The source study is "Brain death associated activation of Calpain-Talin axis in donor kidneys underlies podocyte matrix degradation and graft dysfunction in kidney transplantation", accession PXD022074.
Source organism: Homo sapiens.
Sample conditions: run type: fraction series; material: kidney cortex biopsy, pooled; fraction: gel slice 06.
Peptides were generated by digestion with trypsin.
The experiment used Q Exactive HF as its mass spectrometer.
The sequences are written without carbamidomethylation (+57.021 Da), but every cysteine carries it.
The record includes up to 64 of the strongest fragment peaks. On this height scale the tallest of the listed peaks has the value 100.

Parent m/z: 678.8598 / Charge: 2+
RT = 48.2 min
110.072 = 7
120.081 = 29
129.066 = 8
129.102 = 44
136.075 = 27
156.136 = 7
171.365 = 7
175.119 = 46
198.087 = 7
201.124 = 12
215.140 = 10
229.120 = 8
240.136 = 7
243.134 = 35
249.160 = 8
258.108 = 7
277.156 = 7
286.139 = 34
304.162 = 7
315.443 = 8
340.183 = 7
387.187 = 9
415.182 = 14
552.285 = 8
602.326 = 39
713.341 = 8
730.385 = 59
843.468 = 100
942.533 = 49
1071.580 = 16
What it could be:
* GDLEVLQAQVER | 99%
PTMs: none; Elemental formula: C57H97N17O21; Theoretical neutral mass: 1355.7045 Da; Share of listed intensity explained: 69%; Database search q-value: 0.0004; Precursor neutral mass: 1355.705 Da; Stretches of unproven order: G1-L3, A8-V10
Explained peaks:
- 175.119: y1
- 201.124: int DL-CO
- 215.140: int LE-CO
- 229.120: int DL
- 243.134: int LE
- 286.139: b3
- 304.162: y2
- 387.187: a4
- 415.182: b4
- 602.326: y5
- 730.385: y6
- 843.468: y7
- 942.533: y8
- 1071.580: y9